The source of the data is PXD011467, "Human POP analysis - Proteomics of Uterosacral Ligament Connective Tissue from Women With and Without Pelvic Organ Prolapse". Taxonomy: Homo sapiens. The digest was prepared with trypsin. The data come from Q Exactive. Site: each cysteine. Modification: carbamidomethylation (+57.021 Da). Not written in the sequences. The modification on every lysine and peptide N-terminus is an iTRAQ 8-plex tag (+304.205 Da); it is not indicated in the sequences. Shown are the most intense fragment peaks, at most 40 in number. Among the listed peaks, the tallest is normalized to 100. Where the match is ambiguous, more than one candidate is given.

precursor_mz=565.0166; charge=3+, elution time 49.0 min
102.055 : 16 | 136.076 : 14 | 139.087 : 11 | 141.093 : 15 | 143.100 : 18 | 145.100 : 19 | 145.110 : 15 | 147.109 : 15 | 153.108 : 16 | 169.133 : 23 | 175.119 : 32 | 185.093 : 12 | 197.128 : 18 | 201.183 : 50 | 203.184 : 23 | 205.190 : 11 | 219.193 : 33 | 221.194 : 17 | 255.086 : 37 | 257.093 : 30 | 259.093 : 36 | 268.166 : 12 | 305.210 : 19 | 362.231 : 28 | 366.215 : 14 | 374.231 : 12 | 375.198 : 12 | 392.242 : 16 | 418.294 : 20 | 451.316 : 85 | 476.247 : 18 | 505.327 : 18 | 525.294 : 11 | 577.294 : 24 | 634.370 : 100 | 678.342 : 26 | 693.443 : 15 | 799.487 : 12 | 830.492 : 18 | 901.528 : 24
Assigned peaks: y1 +K at 451.316, y3 +EL at 693.443, b1 +S at 392.242, b2 +L at 505.327, b3 +E at 634.370, b5 +PV at 830.492, b6 +A at 901.528, internal PVA at 268.166, Imm-E at 102.055, intact tag at 305.210
Peptide candidates:
  SLEPVAVELK (very strong)
Formula: C63[13C]14H133N17[15N]2O22
Error: -0.2 ppm
Intensity explained: 34%
Bond coverage: 7 of 9
Source protein: Phosphoglycerate kinase 1 (PGK1, P00558)
Termini: one end was not made by the enzyme
Stretches of unproven order: P4-V5, E8-L9